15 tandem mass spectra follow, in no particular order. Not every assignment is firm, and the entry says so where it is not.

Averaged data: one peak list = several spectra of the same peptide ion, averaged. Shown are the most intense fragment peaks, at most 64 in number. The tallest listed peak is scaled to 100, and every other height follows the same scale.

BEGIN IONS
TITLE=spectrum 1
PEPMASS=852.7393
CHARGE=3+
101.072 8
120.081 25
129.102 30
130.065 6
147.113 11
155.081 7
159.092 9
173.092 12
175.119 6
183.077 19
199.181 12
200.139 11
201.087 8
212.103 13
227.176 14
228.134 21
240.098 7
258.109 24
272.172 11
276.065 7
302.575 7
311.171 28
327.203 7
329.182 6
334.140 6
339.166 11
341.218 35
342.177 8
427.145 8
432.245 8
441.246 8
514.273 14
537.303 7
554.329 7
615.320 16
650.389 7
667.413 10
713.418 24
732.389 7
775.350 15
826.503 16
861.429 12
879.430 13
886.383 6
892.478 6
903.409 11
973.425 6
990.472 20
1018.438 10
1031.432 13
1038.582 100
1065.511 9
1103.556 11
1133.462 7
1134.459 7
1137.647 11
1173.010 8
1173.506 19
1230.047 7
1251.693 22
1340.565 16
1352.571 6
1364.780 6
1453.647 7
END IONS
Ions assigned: 147.113: y1 +K, 432.245: y4 +DAV, 732.389: y7 +NSV, 861.429: y8 +E, 990.472: y9 +E, 1103.556: y10 +L, 879.430: b7, 1065.511: b8 +W, 1340.565: b10 +C(+57.02)D, 1453.647: b11 +L, 129.102: y1-H2O, 775.350: b12-NH3^2, 101.072: Q immonium, 159.092: W immonium
Top hit: NT(+43.01)LLHEQWC(+57.02)DLLEENSVDAVK (prob. 98%)
Mods: carbamylation on T2 and carbamidomethylation on C9; Share of listed intensity explained: 21%; Bonds covered: 9 of 20; Taxon: Escherichia coli

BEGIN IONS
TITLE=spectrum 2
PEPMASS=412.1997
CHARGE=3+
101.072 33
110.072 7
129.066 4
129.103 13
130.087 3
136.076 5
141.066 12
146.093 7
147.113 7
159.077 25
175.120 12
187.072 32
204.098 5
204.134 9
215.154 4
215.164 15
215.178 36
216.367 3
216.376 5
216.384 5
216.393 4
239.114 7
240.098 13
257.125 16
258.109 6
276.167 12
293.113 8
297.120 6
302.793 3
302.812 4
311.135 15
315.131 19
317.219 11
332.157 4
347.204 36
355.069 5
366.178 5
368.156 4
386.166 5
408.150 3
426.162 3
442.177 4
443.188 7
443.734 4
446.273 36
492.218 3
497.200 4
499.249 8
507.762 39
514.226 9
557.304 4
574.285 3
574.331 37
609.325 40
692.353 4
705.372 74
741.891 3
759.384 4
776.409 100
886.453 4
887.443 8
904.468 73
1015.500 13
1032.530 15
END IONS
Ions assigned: 175.120: y1 +R, 276.167: y2 +T, 347.204: y3 +A, 446.273: y4 +V, 574.331: y5 +Q, 187.072: b2 +GE, 315.131: b3 +Q, 443.188: b4 +Q, 514.226: b5 +A, 557.304: y5-NH3, 297.120: b3-H2O, 426.162: b4-NH3, 497.200: b5-NH3, 159.077: a2, 368.156: int EQQ-H2O, 386.166: int EQQ, 101.072: Q immonium
Top hit: GEQQAM(+15.99)QVATR (prob. 99%)
Mods: oxidation on M6; Share of listed intensity explained: 31%; Bonds covered: 9 of 10; Taxon: Escherichia coli

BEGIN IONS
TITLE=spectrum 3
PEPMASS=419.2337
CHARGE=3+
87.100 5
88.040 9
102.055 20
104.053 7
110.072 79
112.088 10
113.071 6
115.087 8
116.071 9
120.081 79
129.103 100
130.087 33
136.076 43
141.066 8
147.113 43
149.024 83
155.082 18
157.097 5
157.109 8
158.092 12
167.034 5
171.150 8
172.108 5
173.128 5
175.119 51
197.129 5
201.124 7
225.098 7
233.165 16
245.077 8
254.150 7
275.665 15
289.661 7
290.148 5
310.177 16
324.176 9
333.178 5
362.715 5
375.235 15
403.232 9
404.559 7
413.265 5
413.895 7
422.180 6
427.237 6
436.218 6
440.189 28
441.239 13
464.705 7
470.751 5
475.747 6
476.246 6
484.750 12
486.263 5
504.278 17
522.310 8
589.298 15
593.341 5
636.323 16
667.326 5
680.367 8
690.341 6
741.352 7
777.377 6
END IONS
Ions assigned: 175.119: y1 +R, 375.235: y3 +SL, 504.278: y4 +E, 484.750: b9^2, 158.092: y1-NH3, 486.263: y4-H2O, 324.176: b2-NH3, 289.661: b5-H2O^2, 636.323: b6-NH3, 475.747: b9-H2O^2, 157.109: a1, 102.055: E immonium, 112.088: R-NH3 immonium, 476.246: b9-H2O^2 M+1
Top hit: (+27.99)-RRPTGGVESLR (prob. 45%); else RRPT(+27.99)GGVESLR (prob. 40%)
Taxon: Escherichia coli

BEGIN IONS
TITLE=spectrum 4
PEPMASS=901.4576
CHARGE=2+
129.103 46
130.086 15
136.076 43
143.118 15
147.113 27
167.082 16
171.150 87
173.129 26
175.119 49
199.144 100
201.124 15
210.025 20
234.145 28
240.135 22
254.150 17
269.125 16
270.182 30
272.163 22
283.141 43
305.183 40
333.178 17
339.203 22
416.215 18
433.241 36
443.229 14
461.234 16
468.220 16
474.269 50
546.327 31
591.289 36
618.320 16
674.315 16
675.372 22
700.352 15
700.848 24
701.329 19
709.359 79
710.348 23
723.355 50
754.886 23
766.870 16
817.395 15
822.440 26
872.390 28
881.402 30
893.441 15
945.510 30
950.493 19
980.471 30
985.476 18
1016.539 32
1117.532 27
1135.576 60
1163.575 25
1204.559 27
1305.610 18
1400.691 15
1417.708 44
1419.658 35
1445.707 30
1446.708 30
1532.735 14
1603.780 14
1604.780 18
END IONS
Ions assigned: 147.113: y1 +K, 234.145: y2 +S, 305.183: y3 +A, 433.241: y4 +Q, 546.327: y5 +I, 675.372: y6 +E, 822.440: y7 +F, 950.493: y8 +Q, 1135.576: y10 +GQ, 1417.708: y13 +PGQ, 709.359: y13^2, 1532.735: y14 +S(+27.99), 766.870: y14^2, 1603.780: y15 +A, 199.144: b2 +VV, 270.182: b3 +A, 129.103: y1-H2O, 130.086: y1-NH3, 416.215: y4-NH3, 1400.691: y13-NH3, 700.352: y13-H2O^2, 700.848: y13-NH3^2, 171.150: a2, 283.141: int PGQ, 468.220: int PGQGQ, 1604.780: y15 M+1
Top hit: VVAS(+27.99)PGQGQQFEIQASK (prob. 99%)
Mods: formylation on S4; Share of listed intensity explained: 48%; Bonds covered: 12 of 16; Taxon: Escherichia coli

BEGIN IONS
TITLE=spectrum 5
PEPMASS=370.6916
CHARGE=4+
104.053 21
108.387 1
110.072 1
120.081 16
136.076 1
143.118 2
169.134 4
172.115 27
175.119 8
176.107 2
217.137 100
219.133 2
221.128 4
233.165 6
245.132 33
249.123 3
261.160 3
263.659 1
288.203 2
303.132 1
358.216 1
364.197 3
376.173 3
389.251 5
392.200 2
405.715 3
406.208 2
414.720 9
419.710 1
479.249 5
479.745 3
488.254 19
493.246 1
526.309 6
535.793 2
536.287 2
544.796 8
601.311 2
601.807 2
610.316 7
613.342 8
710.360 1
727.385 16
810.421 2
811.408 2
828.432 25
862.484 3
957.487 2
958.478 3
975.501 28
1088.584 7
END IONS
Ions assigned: 175.119: y1 +R, 288.203: y2 +I, 389.251: y3 +T, 526.309: y4 +H, 263.659: y4^2, 176.107: y4^3, 613.342: y5 +S, 727.385: y6 +N, 364.197: y6^2, 828.432: y7 +T, 414.720: y7^2, 975.501: y8 +F, 488.254: y8^2, 1088.584: y9 +L, 544.796: y9^2, 610.316: y10^2 +M, 710.360: y6-NH3, 810.421: y7-H2O, 811.408: y7-NH3, 405.715: y7-H2O^2, 406.208: y7-NH3^2, 957.487: y8-H2O, 958.478: y8-NH3, 479.249: y8-H2O^2, 479.745: y8-NH3^2, 535.793: y9-H2O^2, 536.287: y9-NH3^2, 601.311: y10-H2O^2, 601.807: y10-NH3^2, 217.137: int IM-CO, 221.128: int FT-CO, 233.165: int LF-CO, 245.132: int IM, 249.123: int FT, 261.160: int LF, 303.132: int TNS, 358.216: int IML, 392.200: int MLF, 493.246: int MLFT, 104.053: M immonium, 110.072: H immonium, 120.081: F immonium
Top hit: M(+15.99)IMLFTNSHTIR (prob. 55%); else MIM(+15.99)LFTNSHTIR (prob. 40%)
Taxon: Escherichia coli

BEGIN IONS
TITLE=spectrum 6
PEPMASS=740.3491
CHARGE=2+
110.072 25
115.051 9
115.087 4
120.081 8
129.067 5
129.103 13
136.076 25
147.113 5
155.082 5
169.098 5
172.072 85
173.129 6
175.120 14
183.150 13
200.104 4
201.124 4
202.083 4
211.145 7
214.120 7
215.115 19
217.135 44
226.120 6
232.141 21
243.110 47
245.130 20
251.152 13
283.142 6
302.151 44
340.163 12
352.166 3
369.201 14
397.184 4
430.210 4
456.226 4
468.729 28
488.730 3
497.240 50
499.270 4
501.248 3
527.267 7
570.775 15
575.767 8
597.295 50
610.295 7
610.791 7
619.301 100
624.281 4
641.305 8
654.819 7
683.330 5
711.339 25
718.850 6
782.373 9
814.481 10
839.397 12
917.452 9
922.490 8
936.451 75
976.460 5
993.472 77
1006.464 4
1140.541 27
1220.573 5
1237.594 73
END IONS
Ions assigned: 175.120: y1 +R, 232.141: y2 +G, 369.201: y3 +H, 597.295: y5 +PM, 711.339: y6 +N, 782.373: y7 +A, 839.397: y8 +G, 936.451: y9 +P, 468.729: y9^2, 993.472: y10 +G, 497.240: y10^2, 1140.541: y11 +F, 570.775: y11^2, 1237.594: y12 +P, 619.301: y12^2, 654.819: y13^2 +A, 683.330: y14^2 +G, 115.051: b1 +(+43.01)-A, 172.072: b2 +G, 243.110: b3 +A, 340.163: b4 +P, 641.305: b7 +FGP, 488.730: y10-NH3^2, 1220.573: y12-NH3, 610.791: y12-NH3^2, 215.115: a3, 129.067: int GA, 155.082: int GP, 169.098: int AP, 217.135: int PF-CO, 226.120: int GAP, 245.130: int PF, 283.142: int ANP, 302.151: int PFG, 456.226: int PFGPG, 527.267: int PFGPGA, 110.072: H immonium, 120.081: F immonium
Top hit: (+43.01)-AGAPFGPGANPMHGR (prob. 99%)
Mods: carbamylation on the N-terminus; Share of listed intensity explained: 84%; Bonds covered: 13 of 14; Taxon: Escherichia coli

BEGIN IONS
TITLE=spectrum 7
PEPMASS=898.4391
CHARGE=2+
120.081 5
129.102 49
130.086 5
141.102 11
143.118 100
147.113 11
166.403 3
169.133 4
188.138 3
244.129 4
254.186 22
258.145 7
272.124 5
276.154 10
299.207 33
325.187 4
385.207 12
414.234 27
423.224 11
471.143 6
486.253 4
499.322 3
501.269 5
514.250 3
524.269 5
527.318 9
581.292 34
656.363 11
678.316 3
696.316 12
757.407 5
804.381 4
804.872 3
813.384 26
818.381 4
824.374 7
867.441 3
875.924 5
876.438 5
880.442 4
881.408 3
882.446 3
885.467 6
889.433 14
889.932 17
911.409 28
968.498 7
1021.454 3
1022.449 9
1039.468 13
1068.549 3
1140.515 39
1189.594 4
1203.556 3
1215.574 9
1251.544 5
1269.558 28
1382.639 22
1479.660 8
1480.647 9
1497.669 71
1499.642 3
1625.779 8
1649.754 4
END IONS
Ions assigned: 147.113: y1 +K, 276.154: y2 +E, 423.224: y3 +F, 524.269: y4 +T, 581.292: y5 +G, 696.316: y6 +D, 824.374: y7 +Q, 911.409: y8 +S, 1039.468: y9 +Q, 1140.515: y10 +T, 1269.558: y11 +E, 1382.639: y12 +L, 1497.669: y13 +D, 813.384: y14^2 +K, 299.207: b2 +(+57.02)-LK, 414.234: b3 +D, 527.318: b4 +L, 656.363: b5 +E, 757.407: b6 +T, 885.467: b7 +Q, 1215.574: b10 +SQD, 1649.754: b14, 129.102: y1-H2O, 130.086: y1-NH3, 258.145: y2-H2O, 1021.454: y9-H2O, 1022.449: y9-NH3, 1251.544: y11-H2O, 1479.660: y13-H2O, 1480.647: y13-NH3, 804.381: y14-H2O^2, 804.872: y14-NH3^2, 143.118: a1, 499.322: a4, 889.433: precursor-H2O^2, 889.932: precursor-NH3^2, 244.129: int KD, 486.253: int KDLE, 120.081: F immonium
Top hit: (+57.02)-LKDLETQSQDGTFEK (prob. 90%); else LK(+57.02)DLETQSQDGTFEK (prob. 5%)
Mods: carbamidomethylation on the N-terminus; Share of listed intensity explained: 83%; Bonds covered: 14 of 14

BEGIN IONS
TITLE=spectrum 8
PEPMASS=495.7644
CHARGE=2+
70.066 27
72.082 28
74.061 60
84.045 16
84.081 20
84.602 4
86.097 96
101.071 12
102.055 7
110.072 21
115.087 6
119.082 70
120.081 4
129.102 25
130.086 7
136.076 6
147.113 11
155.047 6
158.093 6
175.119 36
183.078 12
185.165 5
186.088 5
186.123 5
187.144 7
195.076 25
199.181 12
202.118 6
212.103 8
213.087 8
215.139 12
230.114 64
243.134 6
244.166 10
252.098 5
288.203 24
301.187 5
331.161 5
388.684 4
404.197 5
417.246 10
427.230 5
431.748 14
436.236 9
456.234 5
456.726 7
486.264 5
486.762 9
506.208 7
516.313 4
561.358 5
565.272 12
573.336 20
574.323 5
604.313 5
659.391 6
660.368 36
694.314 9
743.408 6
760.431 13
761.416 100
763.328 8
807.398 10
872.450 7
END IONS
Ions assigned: 175.119: y1 +R, 288.203: y2 +I, 417.246: y3 +Q(+0.98), 516.313: y4 +V, 573.336: y5 +G, 660.368: y6 +S, 761.416: y7 +T, 230.114: b2 +TQ, 331.161: b3 +T, 158.093: y1-NH3, 743.408: y7-H2O, 872.450: y8-NH3, 436.236: y8-H2O^2, 212.103: b2-H2O, 213.087: b2-NH3, 74.061: a1, 202.118: a2, 486.762: precursor-H2O^2, 215.139: int Q(+0.98)I-CO, 243.134: int Q(+0.98)I, 72.082: V immonium, 84.045: Q-NH3 immonium, 86.097: L/I immonium, 101.071: Q immonium
Top hit: TQTSGVQ(+0.98)IR (prob. 99%)
Mods: deamidation on Q7; Share of listed intensity explained: 58%; Bonds covered: 7 of 8; Taxon: Escherichia coli

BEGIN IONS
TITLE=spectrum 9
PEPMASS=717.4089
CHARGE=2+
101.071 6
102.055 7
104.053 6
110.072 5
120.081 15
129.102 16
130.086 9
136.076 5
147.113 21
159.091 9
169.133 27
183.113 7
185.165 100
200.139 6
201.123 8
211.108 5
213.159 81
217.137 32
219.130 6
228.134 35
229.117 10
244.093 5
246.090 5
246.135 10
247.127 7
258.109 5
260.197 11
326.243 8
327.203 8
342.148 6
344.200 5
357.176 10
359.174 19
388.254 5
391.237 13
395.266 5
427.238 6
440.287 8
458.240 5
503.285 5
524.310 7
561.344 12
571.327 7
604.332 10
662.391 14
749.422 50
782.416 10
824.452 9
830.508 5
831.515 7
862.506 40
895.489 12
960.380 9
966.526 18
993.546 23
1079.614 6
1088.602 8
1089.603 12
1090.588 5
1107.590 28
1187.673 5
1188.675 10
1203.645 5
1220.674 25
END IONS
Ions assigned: 147.113: y1 +K, 260.197: y2 +I, 391.237: y3 +M, 561.344: y5 +GL, 662.391: y6 +T, 749.422: y7 +S, 862.506: y8 +L, 993.546: y9 +M, 213.159: b2 +LV, 326.243: b3 +L, 129.102: y1-H2O, 130.086: y1-NH3, 1203.645: y11-H2O, 185.165: a2, 183.113: int LS-H2O, 201.123: int LS, 229.117: int LN(+0.98), 104.053: M immonium
Top hit: LVLN(+0.98)MLSTGLMIK (prob. 99%)
Mods: deamidation on N4; Share of listed intensity explained: 48%; Bonds covered: 10 of 12; Taxon: Escherichia coli

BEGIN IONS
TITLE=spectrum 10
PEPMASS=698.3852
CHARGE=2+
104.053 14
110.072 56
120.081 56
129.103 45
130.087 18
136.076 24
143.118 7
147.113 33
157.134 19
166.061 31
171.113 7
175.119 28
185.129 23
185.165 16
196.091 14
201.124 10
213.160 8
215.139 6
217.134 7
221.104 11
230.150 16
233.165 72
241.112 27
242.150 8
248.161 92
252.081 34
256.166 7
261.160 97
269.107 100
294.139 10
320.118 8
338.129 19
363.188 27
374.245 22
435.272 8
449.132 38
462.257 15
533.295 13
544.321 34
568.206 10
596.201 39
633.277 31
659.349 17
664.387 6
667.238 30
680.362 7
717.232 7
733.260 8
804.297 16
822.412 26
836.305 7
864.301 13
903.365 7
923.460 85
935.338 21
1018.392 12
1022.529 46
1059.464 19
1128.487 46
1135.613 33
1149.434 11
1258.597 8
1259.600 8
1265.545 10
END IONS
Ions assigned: 175.119: y1 +R, 544.321: y5, 659.349: y6 +D, 822.412: y7 +Y, 1022.529: y9 +VT, 1135.613: y10 +L, 261.160: b2 +LF, 374.245: b3 +L, 233.165: a2, 120.081: F immonium, 136.076: Y immonium
Top hit: LFLVTYDAQGLR (prob. 99%)
Mods: none; Share of listed intensity explained: 28%; Bonds covered: 6 of 11

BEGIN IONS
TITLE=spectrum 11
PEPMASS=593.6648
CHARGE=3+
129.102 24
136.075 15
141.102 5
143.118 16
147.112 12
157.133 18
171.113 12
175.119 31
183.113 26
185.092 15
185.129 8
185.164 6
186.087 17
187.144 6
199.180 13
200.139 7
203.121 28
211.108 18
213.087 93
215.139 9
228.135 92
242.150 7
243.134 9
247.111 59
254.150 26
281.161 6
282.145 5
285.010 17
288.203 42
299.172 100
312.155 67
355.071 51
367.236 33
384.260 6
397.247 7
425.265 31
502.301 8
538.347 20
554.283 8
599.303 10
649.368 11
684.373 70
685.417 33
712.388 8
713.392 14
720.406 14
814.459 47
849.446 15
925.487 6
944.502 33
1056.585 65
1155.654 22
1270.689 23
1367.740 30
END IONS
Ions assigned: 175.119: y1 +R, 288.203: y2 +L, 425.265: y3 +H, 538.347: y4 +I, 685.417: y5 +F, 814.459: y6 +Q(+0.98), 1056.585: y8 +LE, 1155.654: y9 +V, 1270.689: y10 +D, 1367.740: y11 +P, 684.373: y11^2, 228.135: b2 +LN, 299.172: b3 +A, 925.487: y7-H2O, 211.108: b2-NH3, 281.161: b3-H2O, 282.145: b3-NH3, 200.139: a2, 157.133: int AL-CO, 185.092: int PD-CO, 185.129: int AL, 186.087: int NA, 213.087: int PD, 215.139: int LE-CO, 243.134: int LE, 312.155: int PDV, 554.283: int PDVLE
Top hit: LNALPDVLEQ(+0.98)FIHLR (prob. 99%)
Mods: deamidation on Q10; Share of listed intensity explained: 65%; Bonds covered: 12 of 14; Taxon: Escherichia coli

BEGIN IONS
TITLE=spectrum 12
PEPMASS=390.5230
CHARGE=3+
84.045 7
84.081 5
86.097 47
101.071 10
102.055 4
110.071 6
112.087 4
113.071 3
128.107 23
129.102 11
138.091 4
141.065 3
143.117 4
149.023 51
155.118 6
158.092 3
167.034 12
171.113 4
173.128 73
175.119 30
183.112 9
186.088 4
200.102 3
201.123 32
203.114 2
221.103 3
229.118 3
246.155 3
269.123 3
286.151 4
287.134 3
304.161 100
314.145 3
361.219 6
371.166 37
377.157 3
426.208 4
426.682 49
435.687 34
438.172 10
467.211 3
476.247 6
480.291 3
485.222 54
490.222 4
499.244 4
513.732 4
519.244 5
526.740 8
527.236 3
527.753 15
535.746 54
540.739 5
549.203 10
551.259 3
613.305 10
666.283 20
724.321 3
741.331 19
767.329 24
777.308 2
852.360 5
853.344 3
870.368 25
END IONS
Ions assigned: 175.119: y1 +R, 304.161: y2 +E, 490.222: y4 +AD, 741.331: y6 +GH(+57.02), 371.166: y6^2, 870.368: y7 +E, 435.687: y7^2, 485.222: y8^2 +V, 535.746: y9^2 +T, 201.123: b2 +VT, 158.092: y1-NH3, 286.151: y2-H2O, 287.134: y2-NH3, 852.360: y7-H2O, 853.344: y7-NH3, 426.682: y7-H2O^2, 526.740: y9-H2O^2, 527.236: y9-NH3^2, 183.112: b2-H2O, 173.128: a2, 229.118: int VE, 438.172: int GH(+57.02)AD, 84.045: E-H2O immonium, 102.055: E immonium, 110.071: H immonium, 112.087: R-NH3 immonium
Top hit: VTVEGH(+57.02)ADER (prob. 95%)
Mods: carbamidomethylation on H6; Share of listed intensity explained: 64%; Bonds covered: 7 of 9; Taxon: Escherichia coli

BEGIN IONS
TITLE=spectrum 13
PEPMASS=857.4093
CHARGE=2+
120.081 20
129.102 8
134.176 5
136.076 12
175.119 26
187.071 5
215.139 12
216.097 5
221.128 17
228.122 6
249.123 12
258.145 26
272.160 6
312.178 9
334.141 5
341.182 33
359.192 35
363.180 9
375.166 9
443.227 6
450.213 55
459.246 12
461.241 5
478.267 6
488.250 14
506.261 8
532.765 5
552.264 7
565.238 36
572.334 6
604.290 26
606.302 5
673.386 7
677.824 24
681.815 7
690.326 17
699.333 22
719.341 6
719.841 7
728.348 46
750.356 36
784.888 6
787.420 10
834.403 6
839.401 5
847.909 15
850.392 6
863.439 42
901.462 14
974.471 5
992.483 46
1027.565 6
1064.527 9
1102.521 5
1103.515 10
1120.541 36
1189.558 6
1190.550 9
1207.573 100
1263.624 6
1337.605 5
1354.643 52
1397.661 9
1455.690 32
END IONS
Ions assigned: 175.119: y1 +R, 363.180: y3 +GM, 450.213: y4 +S, 565.238: y5 +D, 258.145: b3 +SGI, 359.192: b4 +T, 506.261: b5 +F, 850.392: b8 +SQE, 1103.515: y9-H2O, 552.264: y9-H2O^2, 1190.550: y10-H2O, 1337.605: y11-H2O, 719.841: y12-H2O^2, 341.182: b4-H2O, 488.250: b5-H2O, 478.267: a5, 272.160: int GIT, 120.081: F immonium
Top hit: SGITFSQELK(+58.01)DSGMR (prob. 90%); else SGITFSEQLK(+58.01)DSGMR (prob. 5%)
Mods: carboxymethylation on K10; Share of listed intensity explained: 30%; Bonds covered: 8 of 14; Taxon: Escherichia coli

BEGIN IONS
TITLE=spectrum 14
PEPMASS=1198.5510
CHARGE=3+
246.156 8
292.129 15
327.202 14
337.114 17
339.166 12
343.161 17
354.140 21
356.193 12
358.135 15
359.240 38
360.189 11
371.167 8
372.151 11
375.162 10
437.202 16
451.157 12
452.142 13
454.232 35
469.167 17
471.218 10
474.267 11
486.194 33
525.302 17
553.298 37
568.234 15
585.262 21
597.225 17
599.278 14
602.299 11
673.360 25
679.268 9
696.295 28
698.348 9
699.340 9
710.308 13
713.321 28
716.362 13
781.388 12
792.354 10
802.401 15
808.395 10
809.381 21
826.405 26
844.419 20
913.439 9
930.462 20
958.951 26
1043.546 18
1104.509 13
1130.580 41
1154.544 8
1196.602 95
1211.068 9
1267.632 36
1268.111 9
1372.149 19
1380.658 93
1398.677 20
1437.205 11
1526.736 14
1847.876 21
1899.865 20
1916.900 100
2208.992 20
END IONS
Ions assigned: 246.156: y2 +AR, 359.240: y3 +I, 474.267: y4 +D, 673.360: y6 +AQ, 802.401: y7 +E, 930.462: y8 +Q, 1043.546: y9 +L, 1130.580: y10 +S, 1267.632: y11 +H, 1398.677: y12 +M, 1526.736: y13 +Q, 1847.876: y16 +GTY, 372.151: b3 +QDQ, 486.194: b4 +N, 913.439: y8-NH3, 1380.658: y12-H2O, 354.140: b3-H2O, 469.167: b4-NH3, 597.225: b5-NH3, 710.308: b6-NH3, 292.129: int YQ, 327.202: int LNV, 356.193: int NQI, 358.135: int DQN, 371.167: int QNQ
Top hit: QDQNQIP(+15.99)ELNVYQC(+57.02)GTYQMHSLQEAQDIAR (prob. 80%); else QDQNQIPELNVYQC(+57.02)GTYQM(+15.99)HSLQEAQDIAR (prob. 20%)
Taxon: Escherichia coli

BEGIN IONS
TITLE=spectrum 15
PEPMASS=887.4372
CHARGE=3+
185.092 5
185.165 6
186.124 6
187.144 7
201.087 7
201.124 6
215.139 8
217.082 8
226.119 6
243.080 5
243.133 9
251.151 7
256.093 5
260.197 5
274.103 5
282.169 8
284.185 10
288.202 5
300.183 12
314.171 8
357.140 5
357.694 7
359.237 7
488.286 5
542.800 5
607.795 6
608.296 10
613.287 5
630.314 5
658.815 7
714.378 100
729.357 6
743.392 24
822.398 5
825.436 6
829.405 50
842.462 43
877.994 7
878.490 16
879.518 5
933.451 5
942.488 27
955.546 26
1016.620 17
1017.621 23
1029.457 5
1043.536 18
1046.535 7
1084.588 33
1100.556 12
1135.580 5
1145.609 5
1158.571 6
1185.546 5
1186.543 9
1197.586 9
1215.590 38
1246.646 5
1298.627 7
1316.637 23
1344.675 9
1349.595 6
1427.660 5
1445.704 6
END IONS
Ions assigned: 288.202: y2 +IR, 359.237: y3 +A, 488.286: y4 +E, 714.378: y6 +PE, 357.694: y6^2, 829.405: y7 +D, 942.488: y8 +I, 1043.536: y9 +T, 1100.556: y10 +G, 217.082: b2 +TD, 1197.586: y11-NH3, 1298.627: y12-NH3, 1427.660: y13-NH3, 613.287: b5-H2O, 825.436: b7-H2O, 314.171: int EAI
Top hit: TDLDK(+58.01)LVIEMETNGTIDPEEAIR (prob. 90%)
Mods: carboxymethylation on K5; Share of listed intensity explained: 36%; Bonds covered: 9 of 22; Taxon: Escherichia coli

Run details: Organism(s): Escherichia coli. MS2 fragmentation method: HCD.